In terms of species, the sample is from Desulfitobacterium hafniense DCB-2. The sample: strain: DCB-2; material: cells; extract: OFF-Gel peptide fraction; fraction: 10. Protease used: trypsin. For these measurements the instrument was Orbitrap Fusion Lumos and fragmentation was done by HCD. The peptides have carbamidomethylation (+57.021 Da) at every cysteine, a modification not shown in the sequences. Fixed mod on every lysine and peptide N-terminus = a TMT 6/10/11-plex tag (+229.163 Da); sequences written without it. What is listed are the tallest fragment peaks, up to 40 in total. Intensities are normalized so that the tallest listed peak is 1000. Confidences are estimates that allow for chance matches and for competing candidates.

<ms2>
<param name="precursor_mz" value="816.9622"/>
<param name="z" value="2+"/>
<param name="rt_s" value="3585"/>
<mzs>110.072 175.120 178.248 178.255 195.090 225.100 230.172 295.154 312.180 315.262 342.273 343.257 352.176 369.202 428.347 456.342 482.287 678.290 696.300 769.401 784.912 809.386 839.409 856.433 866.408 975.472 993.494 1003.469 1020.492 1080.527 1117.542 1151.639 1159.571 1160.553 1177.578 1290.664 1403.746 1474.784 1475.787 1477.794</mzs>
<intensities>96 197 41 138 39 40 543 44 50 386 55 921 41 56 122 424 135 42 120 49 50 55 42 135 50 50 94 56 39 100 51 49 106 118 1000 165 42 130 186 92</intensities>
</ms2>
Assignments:
* 175.12 = y1
* 312.18 = y2
* 369.20 = y3
* 482.29 = y4
* 769.40 = y7
* 856.43 = y8
* 993.49 = y9
* 1080.53 = y10
* 1177.58 = y11
* 1290.66 = y12
* 343.26 = b1
* 456.34 = b2
* 1151.64 = b9
* 295.15 = y2-NH3
* 352.18 = y3-NH3
* 839.41 = y8-NH3
* 1159.57 = y11-H2O
* 1160.55 = y11-NH3
* 315.26 = a1
* 428.35 = a2
* 195.09 = int. GH
* 225.10 = int. SH
* 110.07 = immonium H
* 230.17 = intact tag
Putative peptide: LIPSHSSAEIGHR - almost certain
Mods: only the fixed ones
Elemental formula: C68[13C]4H118N21[15N]O21
Monoisotopic mass: 1631.8946 Da
Precursor error: +9.3 ppm
Cleavages seen: 10 of 12
Source protein: Nicotinate-nucleotide--dimethylbenzimidazole phosphoribosyltransferase (cobT, B8G2F3)
Taxon: Desulfitobacterium hafniense
Measured neutral mass: 1631.910 Da
Specificity: one end was not made by the enzyme
Order not shown by the fragments: S7-E9